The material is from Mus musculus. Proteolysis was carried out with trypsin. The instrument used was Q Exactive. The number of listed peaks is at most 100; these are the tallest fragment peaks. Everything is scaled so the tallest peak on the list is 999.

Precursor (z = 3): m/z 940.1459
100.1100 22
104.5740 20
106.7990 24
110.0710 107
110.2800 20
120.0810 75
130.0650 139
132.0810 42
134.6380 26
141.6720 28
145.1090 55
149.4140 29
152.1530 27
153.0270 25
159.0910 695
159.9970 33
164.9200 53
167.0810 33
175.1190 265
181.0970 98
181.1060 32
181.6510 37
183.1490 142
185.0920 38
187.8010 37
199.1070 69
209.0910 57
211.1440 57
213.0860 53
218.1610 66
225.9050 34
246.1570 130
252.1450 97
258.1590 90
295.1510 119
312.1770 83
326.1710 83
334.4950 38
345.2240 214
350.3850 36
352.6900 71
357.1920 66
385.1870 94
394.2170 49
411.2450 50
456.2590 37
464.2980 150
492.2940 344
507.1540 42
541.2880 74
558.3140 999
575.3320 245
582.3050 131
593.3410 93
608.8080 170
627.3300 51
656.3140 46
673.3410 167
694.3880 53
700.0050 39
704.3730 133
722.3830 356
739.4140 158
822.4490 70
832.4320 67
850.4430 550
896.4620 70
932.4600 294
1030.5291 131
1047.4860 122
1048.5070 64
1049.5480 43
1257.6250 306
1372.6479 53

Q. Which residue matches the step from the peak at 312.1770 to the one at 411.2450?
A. With a residue mass of 99.0684, valine (V) matches the gap of 99.0680.

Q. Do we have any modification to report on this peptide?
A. Yes, list an iTRAQ 4-plex tag on the N-terminus and deamidation on N19.

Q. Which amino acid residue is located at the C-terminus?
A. That is arginine (R).

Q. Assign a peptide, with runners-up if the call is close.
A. (itraq4)-TVFTEQPTWVIDPIDGTTN(deam)FVHR
Estimated probability: 99%

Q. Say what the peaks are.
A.
175.1190 y1 +R
312.1770 y2 +H
411.2450 y3 +V
558.3140 y4 +F
673.3410 y5 +N(deam)
932.4600 y8 +GTT
1047.4860 y9 +D
1257.6250 y11 +PI
1372.6479 y12 +D
246.1570 b1 +(itraq4)-T
345.2240 b2 +V
492.2940 b3 +F
593.3410 b4 +T
722.3830 b5 +E
850.4430 b6 +Q
295.1510 y2-NH3
394.2170 y3-NH3
541.2880 y4-NH3
656.3140 y5-NH3
575.3320 b4-H2O
704.3730 b5-H2O
832.4320 b6-H2O
1030.5291 b8-H2O
218.1610 a1
464.2980 a3
694.3880 a5
822.4490 a6
181.0970 int(PT-H2O)
183.1490 int(PI-CO)
185.0920 int(DP-CO)
199.1070 int(PT)
211.1440 int(PI)
213.0860 int(DP)
326.1710 int(IDP)
385.1870 int(PTW)
110.0710 imm H
120.0810 imm F
159.0910 imm W
145.1090 intact tag

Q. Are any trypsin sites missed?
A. There are none.

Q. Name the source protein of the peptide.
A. Inositol-1-monophosphatase (Impa1, Q924B0), residues 79 to 101.

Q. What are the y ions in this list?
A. y1, y2, y3, y4, y5, y8, y9, y11 and y12.